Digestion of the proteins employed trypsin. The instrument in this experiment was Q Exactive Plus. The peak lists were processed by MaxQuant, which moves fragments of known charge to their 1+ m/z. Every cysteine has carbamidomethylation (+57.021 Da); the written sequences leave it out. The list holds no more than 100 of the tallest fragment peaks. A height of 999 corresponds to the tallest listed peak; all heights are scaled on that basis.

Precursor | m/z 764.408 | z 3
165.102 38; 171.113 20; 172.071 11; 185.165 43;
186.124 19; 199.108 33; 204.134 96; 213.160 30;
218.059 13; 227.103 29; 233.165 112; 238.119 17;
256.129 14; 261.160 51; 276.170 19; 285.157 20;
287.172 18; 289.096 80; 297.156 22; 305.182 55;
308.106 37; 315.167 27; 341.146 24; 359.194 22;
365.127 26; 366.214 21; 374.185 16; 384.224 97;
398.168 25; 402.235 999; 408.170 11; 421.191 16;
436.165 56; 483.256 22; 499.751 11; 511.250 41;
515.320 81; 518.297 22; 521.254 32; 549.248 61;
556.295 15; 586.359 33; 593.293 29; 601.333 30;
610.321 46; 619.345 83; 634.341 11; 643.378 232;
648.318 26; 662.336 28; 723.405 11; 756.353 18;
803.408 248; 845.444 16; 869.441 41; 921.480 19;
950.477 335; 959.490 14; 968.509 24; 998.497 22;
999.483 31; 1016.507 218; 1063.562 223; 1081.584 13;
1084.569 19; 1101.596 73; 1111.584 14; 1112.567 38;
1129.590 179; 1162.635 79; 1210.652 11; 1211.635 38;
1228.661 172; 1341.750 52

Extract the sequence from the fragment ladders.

The precursor at m/z 764.408, charge 3+, has a neutral mass of 2290.202 Da.

y ladder (C-terminus first), start = water + proton (19.018):
y2 204.134: +185.116 = perhaps G + K (order unknown)
y3 305.182: +101.048 = T
y4 402.235: +97.053 = P
y5 515.320: +113.085 = L/I
y6 586.359: +71.039 = A
y7 643.378: +57.019 = G
y8 803.408: +160.030 = C(+57.02)
y9 950.477: +147.069 = F
y10 1063.562: +113.085 = L/I
y11 1162.635: +99.073 = V
What is left from the last y ion to MH+: 1128.57 = a stretch of undetermined residues

For the b series, read from the N-terminus and start from a proton (1.007):
b2 261.160: +260.153 = perhaps F + L/I (order unknown)
b4 518.297: +257.137 = perhaps E + K, or R + T (order unknown)
b5 619.345: +101.048 = T
b7 845.444: +226.099 = perhaps E + P (order unknown)
b8 959.490: +114.046 = N
b9 1016.507: +57.017 = G
b10 1129.590: +113.083 = L/I
b11 1228.661: +99.071 = V
b12 1341.750: +113.089 = L/I

Reading, N- to C-terminus: <260.153><257.137>T<226.099>NGLVLFCGALPT<185.116> (unresolved stretches are given as masses). L stands for leucine or isoleucine, which have the same mass.

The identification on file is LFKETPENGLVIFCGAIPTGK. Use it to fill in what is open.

260.153: LF, 260.152 by calculation
257.137: KE, 257.138 by calculation
226.099: PE, 226.095 by calculation
185.116: GK, 185.116 by calculation
The peptide's calculated mass is 2290.203 Da.

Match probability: 99%
Fragment matches: 204.134 y2, 305.182 y3, 402.235 y4, 515.320 y5, 586.359 y6, 643.378 y7, 803.408 y8, 950.477 y9, 1063.562 y10, 1162.635 y11, 261.160 b2, 518.297 b4, 619.345 b5, 845.444 b7, 959.490 b8, 1016.507 b9, 1129.590 b10, 1228.661 b11, 1341.750 b12, 287.172 y3-H2O, 384.224 y4-H2O, 186.124 b3-H2O++, 601.333 b5-H2O, 998.497 b9-H2O, 999.483 b9-NH3, 499.751 b9-H2O++, 1111.584 b10-H2O, 1112.567 b10-NH3, 556.295 b10-H2O++, 1210.652 b11-H2O, 1211.635 b11-NH3, 233.165 a2, 1101.596 a10, 171.113 GL internal, 172.071 NG internal, 185.165 LV-CO internal, 199.108 TP internal, 213.160 LV internal, 218.059 CG internal, 227.103 PE internal, 238.119 PTG-H2O internal, 256.129 PTG internal, 276.170 FK internal, 285.157 NGL internal, 289.096 CGA internal, 308.106 FC internal, 341.146 PEN internal, 359.194 KET internal, 365.127 FCG internal, 398.168 PENG internal, 421.191 IFC internal, 436.165 FCGA internal, 511.250 PENGL internal, 610.321 PENGLV internal